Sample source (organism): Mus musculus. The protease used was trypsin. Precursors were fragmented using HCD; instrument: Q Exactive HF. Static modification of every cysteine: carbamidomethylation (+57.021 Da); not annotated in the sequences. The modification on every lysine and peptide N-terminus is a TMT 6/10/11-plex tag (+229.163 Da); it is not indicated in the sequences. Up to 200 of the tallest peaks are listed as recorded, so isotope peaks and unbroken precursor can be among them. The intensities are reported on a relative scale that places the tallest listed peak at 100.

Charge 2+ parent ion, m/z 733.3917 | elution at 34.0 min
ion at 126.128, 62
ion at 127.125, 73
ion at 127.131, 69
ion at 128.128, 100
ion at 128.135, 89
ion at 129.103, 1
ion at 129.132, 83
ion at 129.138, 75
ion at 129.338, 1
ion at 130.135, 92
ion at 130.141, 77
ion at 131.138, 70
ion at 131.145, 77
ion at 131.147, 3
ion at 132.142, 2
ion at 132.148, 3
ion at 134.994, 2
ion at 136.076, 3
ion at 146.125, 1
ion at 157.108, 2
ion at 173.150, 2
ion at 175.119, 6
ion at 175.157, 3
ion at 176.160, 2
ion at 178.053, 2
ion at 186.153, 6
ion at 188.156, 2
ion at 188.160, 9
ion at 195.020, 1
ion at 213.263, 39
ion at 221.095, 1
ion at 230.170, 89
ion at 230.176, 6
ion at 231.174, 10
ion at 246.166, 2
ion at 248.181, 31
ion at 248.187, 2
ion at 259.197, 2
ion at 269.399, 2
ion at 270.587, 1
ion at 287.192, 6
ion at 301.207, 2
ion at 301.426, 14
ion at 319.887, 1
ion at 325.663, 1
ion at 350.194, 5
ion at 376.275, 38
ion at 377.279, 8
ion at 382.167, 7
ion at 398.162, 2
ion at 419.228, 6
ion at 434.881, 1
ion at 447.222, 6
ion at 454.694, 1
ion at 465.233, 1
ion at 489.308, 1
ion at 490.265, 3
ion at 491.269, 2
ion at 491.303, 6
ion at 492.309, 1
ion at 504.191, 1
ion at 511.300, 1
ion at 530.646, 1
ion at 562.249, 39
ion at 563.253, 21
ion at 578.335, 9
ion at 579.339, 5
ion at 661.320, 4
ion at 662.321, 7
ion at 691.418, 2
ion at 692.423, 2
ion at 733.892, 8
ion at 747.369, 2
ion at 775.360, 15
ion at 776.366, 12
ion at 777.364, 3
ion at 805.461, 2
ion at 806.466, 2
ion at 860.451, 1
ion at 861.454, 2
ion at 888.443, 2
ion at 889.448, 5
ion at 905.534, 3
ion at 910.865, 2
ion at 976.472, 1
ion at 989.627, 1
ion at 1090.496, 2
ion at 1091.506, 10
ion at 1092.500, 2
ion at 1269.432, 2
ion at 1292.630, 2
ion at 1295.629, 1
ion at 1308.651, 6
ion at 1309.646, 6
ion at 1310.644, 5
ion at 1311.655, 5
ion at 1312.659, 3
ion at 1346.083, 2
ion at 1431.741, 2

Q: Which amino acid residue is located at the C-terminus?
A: Lysine [K].

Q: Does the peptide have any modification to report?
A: None.

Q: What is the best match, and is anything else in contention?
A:
- GCDVNLSDK [almost certain]

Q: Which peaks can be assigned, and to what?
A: 376.28 is y1 | 491.30 is y2 | 578.34 is y3 | 691.42 is y4 | 805.46 is y5 | 287.19 is b1 | 447.22 is b2 | 562.25 is b3 | 661.32 is b4 | 775.36 is b5 | 888.44 is b6 | 1090.50 is b8 | 259.20 is a1 | 419.23 is a2 | 747.37 is a5 | 860.45 is a6 | 230.17 is tag ion | 126.13 is reporter | 127.13 is reporter | 127.13 is reporter | 128.13 is reporter | 128.14 is reporter | 129.13 is reporter | 129.14 is reporter | 130.14 is reporter | 130.14 is reporter | 131.14 is reporter | 131.15 is reporter | 131.15 is reporter | 132.14 is reporter 13C | 132.15 is reporter 13C | 231.17 is tag ion 13C | 377.28 is y1 13C | 492.31 is y2 13C | 563.25 is b3 13C | 579.34 is y3 13C | 776.37 is b5 13C | 777.36 is b5 13C2 | 806.47 is y5 13C